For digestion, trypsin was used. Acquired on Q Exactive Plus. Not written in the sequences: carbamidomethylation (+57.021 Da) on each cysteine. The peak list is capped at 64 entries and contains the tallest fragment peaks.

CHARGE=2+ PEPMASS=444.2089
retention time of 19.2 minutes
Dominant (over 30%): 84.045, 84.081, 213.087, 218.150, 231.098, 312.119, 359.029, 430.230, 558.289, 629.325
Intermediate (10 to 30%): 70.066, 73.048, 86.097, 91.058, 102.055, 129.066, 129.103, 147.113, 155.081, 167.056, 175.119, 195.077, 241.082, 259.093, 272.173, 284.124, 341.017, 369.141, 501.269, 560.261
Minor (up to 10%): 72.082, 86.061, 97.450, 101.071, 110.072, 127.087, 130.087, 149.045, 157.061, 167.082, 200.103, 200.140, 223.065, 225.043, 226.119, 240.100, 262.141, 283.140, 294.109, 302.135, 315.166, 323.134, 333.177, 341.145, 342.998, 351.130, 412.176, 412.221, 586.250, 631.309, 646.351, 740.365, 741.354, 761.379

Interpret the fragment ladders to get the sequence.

In neutral form, the 2+ precursor at m/z 444.2089 has a mass of 886.403 Da.

y series (read from the C-terminus; start 19.018, water plus a proton):
y1 147.113: +128.095 = K
y2 218.150: +71.037 = A
y3 333.177: +115.027 = D
y4 430.230: +97.053 = P
y5 501.269: +71.039 = A
y6 558.289: +57.020 = G
y7 629.325: +71.036 = A
Step from the final y ion to the whole peptide (MH+): 258.09 = a mass that would fit E + E

From these steps alone: [258.09]AGAPDAK.

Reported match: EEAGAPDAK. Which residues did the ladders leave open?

EE weighs 258.085, for the gap of 258.09.
The whole peptide comes to 886.403 Da, against 886.403 measured.

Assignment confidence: 0.99
Ion assignments: y1 (147.113), y2 (218.150), y3 (333.177), y4 (430.230), y5 (501.269), y6 (558.289), y7 (629.325), y7²⁺ (315.166), b2 (259.093), y1-H2O (129.103), y1-NH3 (130.087), y2-H2O (200.140), y4-H2O (412.221), y8-H2O (740.365), b2-H2O (241.082), b3-H2O (312.119), b4-H2O (369.141), a1 (102.055), a2 (231.098), a3 (302.135), AG-CO internal (101.071), AG internal (129.066), AGA internal (200.103), PD internal (213.087), GAP internal (226.119), APD internal (284.124), GAPD internal (341.145), imm. P (70.066), imm. E-H2O (84.045), imm. K-NH3 (84.081)